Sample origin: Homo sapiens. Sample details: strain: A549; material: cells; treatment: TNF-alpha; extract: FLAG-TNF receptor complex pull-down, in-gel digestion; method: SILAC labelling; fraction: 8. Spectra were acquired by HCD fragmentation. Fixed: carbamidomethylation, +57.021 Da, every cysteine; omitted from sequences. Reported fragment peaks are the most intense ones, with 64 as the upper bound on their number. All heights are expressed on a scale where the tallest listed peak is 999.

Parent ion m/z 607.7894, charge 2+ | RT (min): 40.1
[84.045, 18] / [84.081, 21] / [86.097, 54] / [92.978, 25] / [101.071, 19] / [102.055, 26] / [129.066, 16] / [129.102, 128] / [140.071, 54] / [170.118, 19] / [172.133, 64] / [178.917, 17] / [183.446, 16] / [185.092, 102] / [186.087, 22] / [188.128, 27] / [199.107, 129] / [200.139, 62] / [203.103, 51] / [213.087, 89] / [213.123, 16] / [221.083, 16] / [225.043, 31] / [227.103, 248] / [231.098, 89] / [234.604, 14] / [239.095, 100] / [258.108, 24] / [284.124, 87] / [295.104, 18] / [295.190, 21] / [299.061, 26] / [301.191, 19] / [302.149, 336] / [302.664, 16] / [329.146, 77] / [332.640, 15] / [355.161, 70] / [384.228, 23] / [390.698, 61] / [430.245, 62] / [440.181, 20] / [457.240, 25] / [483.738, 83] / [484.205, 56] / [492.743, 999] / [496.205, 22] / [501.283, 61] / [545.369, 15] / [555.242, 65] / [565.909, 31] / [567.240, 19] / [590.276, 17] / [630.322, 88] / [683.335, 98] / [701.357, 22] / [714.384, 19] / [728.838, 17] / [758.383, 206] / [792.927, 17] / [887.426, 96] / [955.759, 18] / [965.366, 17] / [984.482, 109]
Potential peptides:
1. ETPEGAEAKPW, probability 99%
Calculated mass: 1213.5615 Da
Mass error: +2.2 ppm
Intensity explained: 73%
Bond coverage: 8 of 10
From protein: Tumor necrosis factor (TNF, P01375)
Location: 180-190
Protein's organism: Homo sapiens
Neutral mass: 1213.564 Da
Order not shown by the fragments: E1-T2, P10-W11
Peaks accounted for:
* 84.045 = E-H2O immonium
* 84.081 = K-NH3 immonium
* 101.071 = internal GA-CO
* 102.055 = a1+
* 129.066 = internal GA
* 199.107 = internal TP
* 200.139 = internal AK
* 203.103 = a2+
* 213.087 = b2-H2O+
* 227.103 = internal PE
* 231.098 = b2+
* 258.108 = internal EGA
* 284.124 = internal PEG
* 302.149 = y2+
* 329.146 = internal GAEA
* 355.161 = internal PEGA
* 430.245 = y3+
* 483.738 = y9-H2O++
* 484.205 = internal PEGAE
* 492.743 = y9++
* 496.205 = b5-H2O+
* 501.283 = y4+
* 555.242 = internal PEGAEA
* 567.240 = b6-H2O+
* 630.322 = y5+
* 701.357 = y6+
* 758.383 = y7+
* 887.426 = y8+
* 984.482 = y9+